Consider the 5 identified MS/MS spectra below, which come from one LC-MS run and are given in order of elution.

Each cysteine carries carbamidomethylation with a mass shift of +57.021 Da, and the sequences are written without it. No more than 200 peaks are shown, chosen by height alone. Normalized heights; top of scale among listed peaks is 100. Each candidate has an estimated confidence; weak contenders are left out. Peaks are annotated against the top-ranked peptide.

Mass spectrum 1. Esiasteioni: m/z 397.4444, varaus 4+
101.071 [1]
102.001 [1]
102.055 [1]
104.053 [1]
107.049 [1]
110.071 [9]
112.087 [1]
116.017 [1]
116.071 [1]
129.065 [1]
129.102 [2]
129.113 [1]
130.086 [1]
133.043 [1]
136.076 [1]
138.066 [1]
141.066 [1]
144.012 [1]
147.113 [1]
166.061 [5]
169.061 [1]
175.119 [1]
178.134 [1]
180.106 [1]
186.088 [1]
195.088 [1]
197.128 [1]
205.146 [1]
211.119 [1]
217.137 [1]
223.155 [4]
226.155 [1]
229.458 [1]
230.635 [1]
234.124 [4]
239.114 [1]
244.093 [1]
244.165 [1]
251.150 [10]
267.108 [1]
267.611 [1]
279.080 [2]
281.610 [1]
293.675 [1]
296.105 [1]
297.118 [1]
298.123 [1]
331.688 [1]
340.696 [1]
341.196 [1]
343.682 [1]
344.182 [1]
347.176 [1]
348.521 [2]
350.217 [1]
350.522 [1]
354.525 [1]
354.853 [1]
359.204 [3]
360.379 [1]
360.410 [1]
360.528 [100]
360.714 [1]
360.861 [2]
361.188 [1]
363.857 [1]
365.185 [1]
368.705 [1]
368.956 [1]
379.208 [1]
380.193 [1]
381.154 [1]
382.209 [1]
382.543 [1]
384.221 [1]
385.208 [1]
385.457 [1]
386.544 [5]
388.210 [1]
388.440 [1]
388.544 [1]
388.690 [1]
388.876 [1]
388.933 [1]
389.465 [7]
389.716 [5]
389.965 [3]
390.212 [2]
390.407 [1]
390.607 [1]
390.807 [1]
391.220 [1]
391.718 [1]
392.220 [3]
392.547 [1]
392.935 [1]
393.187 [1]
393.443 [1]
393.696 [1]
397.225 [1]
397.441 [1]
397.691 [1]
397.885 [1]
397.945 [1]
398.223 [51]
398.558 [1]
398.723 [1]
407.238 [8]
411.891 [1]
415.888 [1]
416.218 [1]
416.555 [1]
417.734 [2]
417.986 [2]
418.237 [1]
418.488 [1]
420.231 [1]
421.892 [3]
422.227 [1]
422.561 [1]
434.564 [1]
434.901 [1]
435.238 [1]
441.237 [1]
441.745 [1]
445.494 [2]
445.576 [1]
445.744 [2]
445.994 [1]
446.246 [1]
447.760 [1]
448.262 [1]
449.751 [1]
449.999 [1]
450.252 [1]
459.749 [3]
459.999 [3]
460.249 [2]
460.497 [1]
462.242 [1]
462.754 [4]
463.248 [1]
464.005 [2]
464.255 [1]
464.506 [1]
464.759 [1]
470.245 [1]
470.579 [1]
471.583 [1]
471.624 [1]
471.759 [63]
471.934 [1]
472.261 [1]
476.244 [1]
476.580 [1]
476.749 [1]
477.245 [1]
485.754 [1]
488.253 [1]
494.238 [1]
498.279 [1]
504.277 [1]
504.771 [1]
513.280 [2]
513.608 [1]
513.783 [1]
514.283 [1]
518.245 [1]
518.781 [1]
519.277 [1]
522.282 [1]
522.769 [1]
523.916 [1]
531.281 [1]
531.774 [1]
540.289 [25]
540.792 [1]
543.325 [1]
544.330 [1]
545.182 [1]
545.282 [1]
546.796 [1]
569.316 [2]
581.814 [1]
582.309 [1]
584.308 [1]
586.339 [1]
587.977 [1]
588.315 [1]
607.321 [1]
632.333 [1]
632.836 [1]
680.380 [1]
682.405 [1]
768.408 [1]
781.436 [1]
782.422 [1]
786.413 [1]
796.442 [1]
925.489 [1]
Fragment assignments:
147.113  y1 +K
244.165  y2 +P
543.325  y5 +GNK
680.380  y6 +H
340.696  y6(2+)
781.436  y7 +T
447.760  y8(2+) +I
513.280  y9(2+) +M
581.814  y10(2+) +H
388.210  y10(3+)
632.333  y11(2+) +T
421.892  y11(3+)
476.244  y12(3+) +Y
281.610  b4(2+)
129.102  y1-18
130.086  y1-17
226.155  y2-18
382.209  y7-18(2+)
504.277  y9-18(2+)
504.771  y9-17(2+)
133.043  a1
296.105  a2
393.187  p-17(4+)
397.441  p(4+)
104.053  immonium M
110.071  immonium H
136.076  immonium Y
341.196  y6(2+) isotope
388.544  y10(3+) isotope
388.876  y10(3+) 2nd isotope
397.691  p(4+) isotope
397.945  p(4+) 2nd isotope
422.227  y11(3+) isotope
422.561  y11(3+) 2nd isotope
448.262  y8(2+) isotope
476.580  y12(3+) isotope
513.783  y9(2+) isotope
514.283  y9(2+) 2nd isotope
544.330  y5 isotope
632.836  y11(2+) isotope
Matches:
- CYTHMITHGNKPK | good
Looks chimeric with: LHENIARPSR (3+), giving y1 175.119, b2 251.150, y3 359.204, b3 380.193, b4 494.238, y5 586.339, b5 607.321

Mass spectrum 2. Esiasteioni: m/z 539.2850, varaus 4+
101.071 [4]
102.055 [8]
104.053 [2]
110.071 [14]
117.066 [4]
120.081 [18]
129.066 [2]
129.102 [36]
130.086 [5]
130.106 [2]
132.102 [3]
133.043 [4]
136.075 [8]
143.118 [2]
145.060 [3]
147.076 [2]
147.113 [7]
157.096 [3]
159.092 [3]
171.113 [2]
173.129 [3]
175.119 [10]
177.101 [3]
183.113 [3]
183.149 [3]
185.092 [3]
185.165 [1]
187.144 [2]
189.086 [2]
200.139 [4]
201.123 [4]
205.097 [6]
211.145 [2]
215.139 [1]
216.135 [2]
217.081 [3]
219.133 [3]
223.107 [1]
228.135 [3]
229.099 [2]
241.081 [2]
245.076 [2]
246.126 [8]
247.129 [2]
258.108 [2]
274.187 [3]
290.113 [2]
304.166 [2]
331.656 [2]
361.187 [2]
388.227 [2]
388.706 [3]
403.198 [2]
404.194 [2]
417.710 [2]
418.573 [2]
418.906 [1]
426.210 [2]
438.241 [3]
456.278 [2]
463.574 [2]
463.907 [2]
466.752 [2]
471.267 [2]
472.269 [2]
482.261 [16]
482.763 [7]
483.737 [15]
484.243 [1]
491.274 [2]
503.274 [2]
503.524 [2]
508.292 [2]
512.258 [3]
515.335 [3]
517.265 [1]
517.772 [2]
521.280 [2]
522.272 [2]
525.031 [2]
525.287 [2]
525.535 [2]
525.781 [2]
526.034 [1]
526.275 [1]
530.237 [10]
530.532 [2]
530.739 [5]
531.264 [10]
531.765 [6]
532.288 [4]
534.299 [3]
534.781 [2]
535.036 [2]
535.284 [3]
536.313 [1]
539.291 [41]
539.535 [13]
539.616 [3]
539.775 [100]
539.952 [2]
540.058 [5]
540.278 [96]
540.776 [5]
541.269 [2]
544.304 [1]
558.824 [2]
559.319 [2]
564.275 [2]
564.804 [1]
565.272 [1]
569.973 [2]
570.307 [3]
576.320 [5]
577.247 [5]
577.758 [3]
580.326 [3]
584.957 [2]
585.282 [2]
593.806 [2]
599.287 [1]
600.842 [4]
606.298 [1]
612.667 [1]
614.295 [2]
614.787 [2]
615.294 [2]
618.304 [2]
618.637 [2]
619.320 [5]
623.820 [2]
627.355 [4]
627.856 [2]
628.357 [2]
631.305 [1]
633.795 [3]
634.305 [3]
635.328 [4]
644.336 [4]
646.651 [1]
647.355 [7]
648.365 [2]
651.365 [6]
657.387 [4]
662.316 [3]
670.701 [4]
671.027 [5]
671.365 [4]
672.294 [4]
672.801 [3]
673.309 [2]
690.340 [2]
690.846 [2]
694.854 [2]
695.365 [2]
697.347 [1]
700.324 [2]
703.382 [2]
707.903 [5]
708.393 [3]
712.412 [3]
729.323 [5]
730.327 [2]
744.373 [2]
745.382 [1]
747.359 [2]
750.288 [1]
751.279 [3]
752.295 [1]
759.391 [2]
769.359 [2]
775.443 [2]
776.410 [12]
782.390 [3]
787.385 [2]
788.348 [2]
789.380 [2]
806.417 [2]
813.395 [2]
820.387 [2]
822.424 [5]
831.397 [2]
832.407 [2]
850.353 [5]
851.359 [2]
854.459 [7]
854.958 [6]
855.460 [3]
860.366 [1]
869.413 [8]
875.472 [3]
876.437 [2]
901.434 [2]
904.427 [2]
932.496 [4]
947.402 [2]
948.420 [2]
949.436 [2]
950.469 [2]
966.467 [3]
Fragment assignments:
147.113  y1 +K
576.320  y6
647.355  y7 +A
775.443  y8 +K
388.227  y8(2+)
558.824  y11(2+) +DII
627.355  y12(2+) +H
418.573  y12(3+)
854.459  y16(2+)
569.973  y16(3+)
612.667  y17(3+) +K
670.701  y19(3+) +SS
503.274  y19(4+)
525.031  y20(4+) +S
145.060  b2 +GS
788.348  b8
901.434  b9 +L
633.795  b12(2+) +HDI
690.340  b13(2+) +I
129.102  y1-18
130.086  y1-17
117.066  a2
534.781  p-18(4+)
535.036  p-17(4+)
102.055  immonium E
104.053  immonium M
110.071  immonium H
130.106  y1-18 isotope
418.906  y12(3+) isotope
503.524  y19(4+) isotope
535.284  p-17(4+) isotope
570.307  y16(3+) isotope
627.856  y12(2+) isotope
628.357  y12(2+) 2nd isotope
690.846  b13(2+) isotope
854.958  y16(2+) isotope
855.460  y16(2+) 2nd isotope
Matches:
- GSSSKPDELHDIIKAGAMGLK | good

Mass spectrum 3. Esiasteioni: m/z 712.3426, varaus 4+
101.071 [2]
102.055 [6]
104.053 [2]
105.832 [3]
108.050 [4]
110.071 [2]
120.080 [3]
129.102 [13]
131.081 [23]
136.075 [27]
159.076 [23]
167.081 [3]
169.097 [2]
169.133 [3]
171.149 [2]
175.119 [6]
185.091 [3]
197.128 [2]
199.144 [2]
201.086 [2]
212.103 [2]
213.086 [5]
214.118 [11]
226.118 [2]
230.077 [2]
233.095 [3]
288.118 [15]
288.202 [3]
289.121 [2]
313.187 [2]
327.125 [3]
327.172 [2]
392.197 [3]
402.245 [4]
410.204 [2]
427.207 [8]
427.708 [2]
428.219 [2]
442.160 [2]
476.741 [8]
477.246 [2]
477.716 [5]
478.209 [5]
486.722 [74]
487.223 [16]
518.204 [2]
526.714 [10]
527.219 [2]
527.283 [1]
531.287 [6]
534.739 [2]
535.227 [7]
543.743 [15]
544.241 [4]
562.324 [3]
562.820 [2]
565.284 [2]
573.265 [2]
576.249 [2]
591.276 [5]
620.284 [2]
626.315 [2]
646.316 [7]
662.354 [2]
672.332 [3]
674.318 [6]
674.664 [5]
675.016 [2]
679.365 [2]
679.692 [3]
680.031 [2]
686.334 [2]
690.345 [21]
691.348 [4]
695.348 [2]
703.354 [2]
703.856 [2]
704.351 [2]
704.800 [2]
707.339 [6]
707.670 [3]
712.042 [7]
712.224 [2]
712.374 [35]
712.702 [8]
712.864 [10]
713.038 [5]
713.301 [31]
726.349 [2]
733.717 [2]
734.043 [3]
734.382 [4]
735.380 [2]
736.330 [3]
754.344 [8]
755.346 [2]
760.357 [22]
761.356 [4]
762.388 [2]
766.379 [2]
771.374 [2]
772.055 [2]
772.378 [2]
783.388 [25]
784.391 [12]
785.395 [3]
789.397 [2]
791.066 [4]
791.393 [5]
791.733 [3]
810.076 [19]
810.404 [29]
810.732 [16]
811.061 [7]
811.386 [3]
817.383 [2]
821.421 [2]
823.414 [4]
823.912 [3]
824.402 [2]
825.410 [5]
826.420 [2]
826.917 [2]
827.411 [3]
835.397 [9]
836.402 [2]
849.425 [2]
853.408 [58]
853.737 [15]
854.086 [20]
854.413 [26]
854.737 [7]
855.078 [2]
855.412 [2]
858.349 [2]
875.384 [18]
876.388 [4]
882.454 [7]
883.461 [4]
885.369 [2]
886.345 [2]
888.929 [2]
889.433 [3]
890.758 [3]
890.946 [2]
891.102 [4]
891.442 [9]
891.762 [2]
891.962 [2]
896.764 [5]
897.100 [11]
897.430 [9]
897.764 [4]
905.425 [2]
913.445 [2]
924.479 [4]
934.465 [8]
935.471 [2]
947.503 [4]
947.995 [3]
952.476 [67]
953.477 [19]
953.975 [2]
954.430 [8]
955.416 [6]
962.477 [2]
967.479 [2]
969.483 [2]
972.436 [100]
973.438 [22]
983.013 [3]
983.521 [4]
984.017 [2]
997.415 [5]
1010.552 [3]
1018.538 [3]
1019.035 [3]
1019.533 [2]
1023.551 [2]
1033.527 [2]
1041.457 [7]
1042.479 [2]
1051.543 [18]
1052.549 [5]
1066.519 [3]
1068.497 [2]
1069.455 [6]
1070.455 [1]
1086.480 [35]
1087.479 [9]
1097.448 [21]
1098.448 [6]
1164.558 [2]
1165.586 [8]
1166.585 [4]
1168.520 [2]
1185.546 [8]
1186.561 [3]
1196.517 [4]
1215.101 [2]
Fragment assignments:
175.119  y1 +R
686.334  y6
783.388  y7 +P
392.197  y7(2+)
882.454  y8 +V
1010.552  y9 +K
562.324  y10(2+) +L
762.388  y14(2+)
826.917  y15(2+) +E
890.946  y16(2+) +K
947.503  y17(2+) +I
983.013  y18(2+) +A
1018.538  y19(2+) +A
679.365  y19(3+)
733.717  y20(3+) +Y
772.055  y21(3+) +D
791.066  y22(3+) +G
810.076  y23(3+) +G
896.764  y25(3+) +EM
159.076  b2 +SA
288.118  b3 +E
131.081  a2
102.055  immonium E
104.053  immonium M
136.075  immonium Y
289.121  b3 isotope
784.391  y7 isotope
785.395  y7 2nd isotope
791.393  y22(3+) isotope
791.733  y22(3+) 2nd isotope
810.404  y23(3+) isotope
810.732  y23(3+) 2nd isotope
811.061  y23(3+) 3rd isotope
827.411  y15(2+) isotope
883.461  y8 isotope
897.100  y25(3+) isotope
897.430  y25(3+) 2nd isotope
897.764  y25(3+) 3rd isotope
983.521  y18(2+) isotope
984.017  y18(2+) 2nd isotope
1019.035  y19(2+) isotope
1019.533  y19(2+) 2nd isotope
Matches:
- SAEMGGDYAAIKEGNNDLKVPGWNGPR | firm
Looks chimeric with: VPAGTTYYVVNPDNDENLR (3+), giving b2 197.128, y2 288.202, y3 402.245, b6 527.283, y4 531.287, y5 646.316, b7 690.345, y6 760.357, b8 853.408, y7 875.384, b9 952.476, y8 972.436, b10 1051.543, y9 1086.480, b11 1165.586, y10 1185.546

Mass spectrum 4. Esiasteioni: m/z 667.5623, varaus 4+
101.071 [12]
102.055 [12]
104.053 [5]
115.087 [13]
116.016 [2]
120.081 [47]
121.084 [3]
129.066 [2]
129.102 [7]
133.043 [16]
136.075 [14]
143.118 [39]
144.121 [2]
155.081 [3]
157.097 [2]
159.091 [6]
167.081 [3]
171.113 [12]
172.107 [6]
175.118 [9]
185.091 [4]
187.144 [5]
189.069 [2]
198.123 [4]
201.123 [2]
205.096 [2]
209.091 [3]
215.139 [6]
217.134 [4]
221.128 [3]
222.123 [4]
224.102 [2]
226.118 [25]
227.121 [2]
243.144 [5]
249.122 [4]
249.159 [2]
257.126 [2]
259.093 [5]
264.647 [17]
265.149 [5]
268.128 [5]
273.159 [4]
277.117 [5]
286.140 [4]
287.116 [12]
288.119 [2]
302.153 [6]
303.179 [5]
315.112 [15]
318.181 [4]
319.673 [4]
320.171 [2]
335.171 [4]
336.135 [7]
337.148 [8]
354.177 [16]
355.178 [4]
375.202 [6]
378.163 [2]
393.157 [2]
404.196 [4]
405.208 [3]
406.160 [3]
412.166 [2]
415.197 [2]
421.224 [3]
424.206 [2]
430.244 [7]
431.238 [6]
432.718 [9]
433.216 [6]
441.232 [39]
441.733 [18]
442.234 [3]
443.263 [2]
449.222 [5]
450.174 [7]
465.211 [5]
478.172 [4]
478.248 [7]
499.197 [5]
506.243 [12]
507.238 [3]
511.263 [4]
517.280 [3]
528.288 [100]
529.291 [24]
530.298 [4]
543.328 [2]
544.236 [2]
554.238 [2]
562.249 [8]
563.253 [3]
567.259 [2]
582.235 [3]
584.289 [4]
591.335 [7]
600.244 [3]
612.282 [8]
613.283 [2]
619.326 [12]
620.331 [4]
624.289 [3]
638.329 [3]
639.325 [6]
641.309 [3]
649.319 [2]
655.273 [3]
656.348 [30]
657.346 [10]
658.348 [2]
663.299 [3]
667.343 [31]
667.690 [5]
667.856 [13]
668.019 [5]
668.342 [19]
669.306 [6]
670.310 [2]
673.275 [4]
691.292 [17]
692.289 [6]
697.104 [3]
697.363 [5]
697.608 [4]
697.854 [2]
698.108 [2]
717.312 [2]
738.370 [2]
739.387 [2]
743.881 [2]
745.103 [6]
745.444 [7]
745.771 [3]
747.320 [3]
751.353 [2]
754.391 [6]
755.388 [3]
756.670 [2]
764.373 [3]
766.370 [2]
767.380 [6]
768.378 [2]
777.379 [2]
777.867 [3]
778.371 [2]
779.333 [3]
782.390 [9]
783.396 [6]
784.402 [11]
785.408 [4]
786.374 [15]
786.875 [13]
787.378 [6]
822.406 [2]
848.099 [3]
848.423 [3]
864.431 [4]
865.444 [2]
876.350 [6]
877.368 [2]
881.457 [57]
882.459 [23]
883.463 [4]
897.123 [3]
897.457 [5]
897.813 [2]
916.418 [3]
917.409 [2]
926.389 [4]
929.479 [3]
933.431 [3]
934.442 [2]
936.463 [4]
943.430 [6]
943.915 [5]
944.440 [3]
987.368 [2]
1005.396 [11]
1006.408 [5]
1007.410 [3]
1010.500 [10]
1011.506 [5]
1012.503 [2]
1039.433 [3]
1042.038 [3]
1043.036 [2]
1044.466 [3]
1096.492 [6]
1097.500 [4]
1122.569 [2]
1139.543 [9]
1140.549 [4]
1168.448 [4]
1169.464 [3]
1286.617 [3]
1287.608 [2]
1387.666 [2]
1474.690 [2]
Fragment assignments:
175.118  y1 +R
303.179  y2 +Q
431.238  y3 +Q
528.288  y4 +P
264.647  y4(2+)
656.348  y5 +Q
784.402  y6 +Q
881.457  y7 +P
441.232  y7(2+)
1010.500  y8 +E
1139.543  y9 +E
1286.617  y10 +F
1387.666  y11 +T
1474.690  y12 +S
786.374  y13(2+) +P
943.430  y16(2+) +PGC
171.113  b2 +GI
318.181  b3 +F
375.202  b4 +G
506.243  b5 +M
619.326  b6 +I
782.390  b7 +Y
936.463  b9 +PG
1096.492  b10 +C
511.263  y4-17
639.325  y5-17
767.380  y6-17
864.431  y7-17
432.718  y7-17(2+)
777.867  y13-17(2+)
764.373  b7-18
143.118  a2
478.248  a5
591.335  a6
754.391  a7
663.299  p-17(4+)
155.081  int PG
157.097  int PS-28
167.081  int PS-18
185.091  int PS
189.069  int GM
198.123  int PQ-28
205.096  int FG
221.128  int TF-28
226.118  int PQ
249.122  int TF
257.126  int QQ
259.093  int EE
268.128  int PST-18
277.117  int FE
286.140  int PST
302.153  int GMI
315.112  int PGC
336.135  int FGM
354.177  int PQQ
378.163  int TFE
406.160  int FEE
412.166  int PGCP
449.222  int IFGM
478.172  int YPGC
499.197  int PGCPS
562.249  int PSTFE
600.244  int PGCPST
691.292  int PSTFEE
101.071  immonium Q
102.055  immonium E
104.053  immonium M
120.081  immonium F
133.043  immonium C(cam)
136.075  immonium Y
121.084  immonium F isotope
144.121  a2 isotope
227.121  int PQ isotope
265.149  y4(2+) isotope
355.178  int PQQ isotope
433.216  y7-17(2+) isotope
441.733  y7(2+) isotope
442.234  y7(2+) 2nd isotope
529.291  y4 isotope
530.298  y4 2nd isotope
563.253  int PSTFE isotope
620.331  b6 isotope
657.346  y5 isotope
658.348  y5 2nd isotope
692.289  int PSTFEE isotope
755.388  a7 isotope
768.378  y6-17 isotope
778.371  y13-17(2+) isotope
783.396  b7 isotope
785.408  y6 isotope
786.875  y13(2+) isotope
787.378  y13(2+) 2nd isotope
882.459  y7 isotope
883.463  y7 2nd isotope
1011.506  y8 isotope
1012.503  y8 2nd isotope
1097.500  b10 isotope
1140.549  y9 isotope
Matches:
- GIFGMIYPGCPSTFEEPQQPQQR | firm

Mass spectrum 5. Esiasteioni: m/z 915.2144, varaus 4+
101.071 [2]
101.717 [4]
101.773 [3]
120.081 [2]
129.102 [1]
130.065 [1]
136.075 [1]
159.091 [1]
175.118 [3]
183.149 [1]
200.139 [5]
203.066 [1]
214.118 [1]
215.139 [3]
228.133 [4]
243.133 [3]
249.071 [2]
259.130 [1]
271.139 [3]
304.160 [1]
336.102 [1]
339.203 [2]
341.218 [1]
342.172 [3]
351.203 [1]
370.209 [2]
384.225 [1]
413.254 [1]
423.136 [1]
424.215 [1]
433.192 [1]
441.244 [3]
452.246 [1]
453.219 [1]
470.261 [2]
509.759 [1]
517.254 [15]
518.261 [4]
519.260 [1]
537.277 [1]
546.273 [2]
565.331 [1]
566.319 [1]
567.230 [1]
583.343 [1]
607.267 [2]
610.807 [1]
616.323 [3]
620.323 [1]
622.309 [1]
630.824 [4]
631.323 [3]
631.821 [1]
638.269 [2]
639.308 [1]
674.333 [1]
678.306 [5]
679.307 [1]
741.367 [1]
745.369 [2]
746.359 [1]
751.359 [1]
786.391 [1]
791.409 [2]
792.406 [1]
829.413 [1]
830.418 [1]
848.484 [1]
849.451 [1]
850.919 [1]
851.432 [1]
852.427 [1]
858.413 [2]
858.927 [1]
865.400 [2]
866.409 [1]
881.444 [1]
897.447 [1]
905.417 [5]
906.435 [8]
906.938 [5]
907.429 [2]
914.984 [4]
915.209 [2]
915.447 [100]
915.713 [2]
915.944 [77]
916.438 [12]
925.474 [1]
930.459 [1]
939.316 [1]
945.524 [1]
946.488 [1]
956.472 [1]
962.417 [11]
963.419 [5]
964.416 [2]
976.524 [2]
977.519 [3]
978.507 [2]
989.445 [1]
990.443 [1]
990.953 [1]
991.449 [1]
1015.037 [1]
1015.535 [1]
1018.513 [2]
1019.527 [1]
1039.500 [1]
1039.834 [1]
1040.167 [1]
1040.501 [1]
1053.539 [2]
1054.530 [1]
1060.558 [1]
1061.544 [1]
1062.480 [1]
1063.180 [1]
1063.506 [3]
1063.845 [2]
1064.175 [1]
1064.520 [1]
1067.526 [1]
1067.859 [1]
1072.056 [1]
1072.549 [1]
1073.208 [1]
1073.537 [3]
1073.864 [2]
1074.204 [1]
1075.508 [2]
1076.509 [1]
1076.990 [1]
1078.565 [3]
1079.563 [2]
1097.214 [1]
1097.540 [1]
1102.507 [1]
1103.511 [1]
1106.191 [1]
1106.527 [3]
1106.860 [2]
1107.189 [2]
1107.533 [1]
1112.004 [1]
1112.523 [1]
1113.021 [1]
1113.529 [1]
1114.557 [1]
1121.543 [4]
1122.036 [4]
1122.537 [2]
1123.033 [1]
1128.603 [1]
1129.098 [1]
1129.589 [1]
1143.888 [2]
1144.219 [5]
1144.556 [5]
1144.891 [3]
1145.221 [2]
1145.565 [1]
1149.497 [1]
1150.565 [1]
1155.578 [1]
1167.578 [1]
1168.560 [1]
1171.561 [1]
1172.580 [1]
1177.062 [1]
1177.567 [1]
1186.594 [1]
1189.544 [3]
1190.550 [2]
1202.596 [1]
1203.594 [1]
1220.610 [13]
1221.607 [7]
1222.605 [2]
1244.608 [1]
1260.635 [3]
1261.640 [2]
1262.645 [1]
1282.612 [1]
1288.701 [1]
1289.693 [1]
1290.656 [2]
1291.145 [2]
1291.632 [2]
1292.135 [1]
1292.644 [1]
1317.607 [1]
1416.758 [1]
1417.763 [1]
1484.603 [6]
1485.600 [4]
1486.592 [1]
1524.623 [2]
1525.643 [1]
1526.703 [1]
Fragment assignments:
175.118  y1 +R
517.254  y4 +PMN
259.130  y4(2+)
616.323  y5 +V
745.369  y6 +E
962.417  y8 +GC
1075.508  y9 +L
1189.544  y10 +N
1317.607  y11 +Q
1121.543  y20(2+)
956.472  y25(3+)
1073.208  y29(3+)
214.118  b2 +VN
271.139  b3 +G
370.209  b4 +V
441.244  b5 +A
977.519  b10
1078.565  b11 +T
1288.701  b13 +PI
1416.758  b14 +Q
1112.523  y20-18(2+)
1177.062  y21-17(2+)
424.215  b5-17
1060.558  b11-18
1061.544  b11-17
915.209  p(4+)
228.133  int GVA
339.203  int PIQ
351.203  int PGPV
384.225  int PASK
101.071  immonium Q
159.091  immonium W
518.261  y4 isotope
519.260  y4 2nd isotope
963.419  y8 isotope
964.416  y8 2nd isotope
1073.537  y29(3+) isotope
1073.864  y29(3+) 2nd isotope
1074.204  y29(3+) 3rd isotope
1076.509  y9 isotope
1079.563  b11 isotope
1113.021  y20-18(2+) isotope
1113.529  y20-18(2+) 2nd isotope
1122.036  y20(2+) isotope
1122.537  y20(2+) 2nd isotope
1123.033  y20(2+) 3rd isotope
1177.567  y21-17(2+) isotope
1190.550  y10 isotope
1417.763  b14 isotope
Matches:
- VNGVAPGPVWTPIQPASKPAEMIQNLGCEVPMNR | good

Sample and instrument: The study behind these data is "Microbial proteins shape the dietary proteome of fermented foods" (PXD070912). Conditions of this sample: material: tempeh; extract: SDS lysate, S-Trap tryptic peptides. Digestion protease: trypsin. Fragmentation by HCD; spectra measured on Orbitrap Exploris 480.